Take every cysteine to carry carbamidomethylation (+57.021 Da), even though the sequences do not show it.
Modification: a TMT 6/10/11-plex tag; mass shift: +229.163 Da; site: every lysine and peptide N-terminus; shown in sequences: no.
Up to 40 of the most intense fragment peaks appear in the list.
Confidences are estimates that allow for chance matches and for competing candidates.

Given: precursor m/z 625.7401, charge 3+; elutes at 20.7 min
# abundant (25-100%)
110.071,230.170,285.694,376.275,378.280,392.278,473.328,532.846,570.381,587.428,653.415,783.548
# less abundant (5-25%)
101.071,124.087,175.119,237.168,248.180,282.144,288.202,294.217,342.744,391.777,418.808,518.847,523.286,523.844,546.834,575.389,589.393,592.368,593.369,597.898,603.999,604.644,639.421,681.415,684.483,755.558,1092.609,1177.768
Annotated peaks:
376.28,y1
473.33,y2
237.17,y2(2+)
570.38,y3
285.69,y3(2+)
546.83,y8(2+)
587.43,b1
294.22,b1(2+)
684.48,b2
342.74,b2(2+)
783.55,b3
392.28,b3(2+)
532.85,b6(2+)
1177.77,b7
589.39,b7(2+)
653.42,b8(2+)
681.42,y4-17
523.84,b6-18(2+)
755.56,a3
282.14,int(PPS)
523.29,int(PPSLQ)
101.07,imm(Q)
230.17,intact tag
Best match: KPVPPSLQPPK
Reliability: 0.99
Next best: none in contention
Formula: C80[13C]12H154N17[15N]3O20
Precursor mass error: +1.2 ppm
Bonds covered: 8 of 10
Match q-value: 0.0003
Organism: Gallus gallus
Neutral mass: 1874.198 Da
Order not shown by the fragments: P4-S6

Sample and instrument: Derived from Gallus gallus. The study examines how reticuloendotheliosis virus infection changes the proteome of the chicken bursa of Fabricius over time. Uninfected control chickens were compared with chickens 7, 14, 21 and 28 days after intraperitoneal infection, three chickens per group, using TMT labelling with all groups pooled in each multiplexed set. Sample details: strain: specific-pathogen-free chicken; material: bursa of Fabricius; fraction: 8. The protein sample was treated with trypsin for digestion. Measured on Q Exactive Plus (HCD).